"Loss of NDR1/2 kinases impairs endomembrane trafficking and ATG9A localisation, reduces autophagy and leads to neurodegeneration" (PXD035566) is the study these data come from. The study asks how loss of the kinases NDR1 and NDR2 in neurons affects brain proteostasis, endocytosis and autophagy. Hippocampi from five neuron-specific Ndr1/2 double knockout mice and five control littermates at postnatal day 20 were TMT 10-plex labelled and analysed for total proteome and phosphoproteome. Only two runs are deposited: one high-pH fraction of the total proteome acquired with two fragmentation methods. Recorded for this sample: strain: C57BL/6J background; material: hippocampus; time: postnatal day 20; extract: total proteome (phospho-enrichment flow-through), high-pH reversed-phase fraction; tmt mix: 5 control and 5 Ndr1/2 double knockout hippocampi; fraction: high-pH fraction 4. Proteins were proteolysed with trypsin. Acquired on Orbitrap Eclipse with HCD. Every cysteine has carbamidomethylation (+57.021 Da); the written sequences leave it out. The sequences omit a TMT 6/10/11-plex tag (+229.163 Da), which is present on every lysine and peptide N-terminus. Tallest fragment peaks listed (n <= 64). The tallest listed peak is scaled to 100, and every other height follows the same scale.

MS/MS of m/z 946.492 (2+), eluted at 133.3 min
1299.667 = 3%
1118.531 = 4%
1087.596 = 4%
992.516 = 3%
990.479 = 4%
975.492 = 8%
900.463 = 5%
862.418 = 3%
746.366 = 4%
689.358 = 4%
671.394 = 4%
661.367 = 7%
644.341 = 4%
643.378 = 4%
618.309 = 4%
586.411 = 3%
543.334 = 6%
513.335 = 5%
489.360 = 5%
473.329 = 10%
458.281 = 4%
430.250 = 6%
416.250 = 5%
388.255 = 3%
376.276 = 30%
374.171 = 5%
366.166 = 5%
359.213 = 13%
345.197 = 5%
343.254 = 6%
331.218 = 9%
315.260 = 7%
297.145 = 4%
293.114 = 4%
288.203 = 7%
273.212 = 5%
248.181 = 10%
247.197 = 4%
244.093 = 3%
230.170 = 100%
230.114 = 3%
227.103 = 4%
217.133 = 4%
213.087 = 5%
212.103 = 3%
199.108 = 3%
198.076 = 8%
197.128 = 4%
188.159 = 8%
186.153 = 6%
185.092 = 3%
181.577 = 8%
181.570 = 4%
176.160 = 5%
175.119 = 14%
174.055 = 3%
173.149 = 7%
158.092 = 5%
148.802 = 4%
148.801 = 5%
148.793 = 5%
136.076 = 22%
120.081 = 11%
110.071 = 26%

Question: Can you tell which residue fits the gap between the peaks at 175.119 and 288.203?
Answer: The residue matching the gap of 113.084 is leucine or isoleucine (L/I), residue mass 113.084.

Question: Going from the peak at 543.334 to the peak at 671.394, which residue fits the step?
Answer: Observed difference: 128.060. Matching residue: glutamine (Q). Residue mass: 128.059.

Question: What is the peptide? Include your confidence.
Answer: EALQNDW[Dioxidation]LPFELR [strong, 90%]

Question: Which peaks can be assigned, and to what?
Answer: immonium F 120.081 | y1-NH3 158.092 | y1 175.119 | tag ion 230.170 | y2 288.203 | a1 331.218 | b1 359.213 | int PFE 374.171 | b2 430.250 | b3 543.334 | y5-NH3 644.341 | y5 661.367 | b4 671.394 | b6 900.463 | y7-NH3 975.492 | y7 992.516 | b7 1118.531

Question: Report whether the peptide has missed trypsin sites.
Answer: No missed cleavages.

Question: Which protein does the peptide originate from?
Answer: UBX domain-containing protein 6 (Ubxn6, Q99PL6), residues 368 to 380.

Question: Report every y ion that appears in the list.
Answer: y1, y2, y5 and y7.

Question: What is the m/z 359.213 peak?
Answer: Ion: b1. m/z: 359.213. Corresponds to the first residue (E), charge 1+.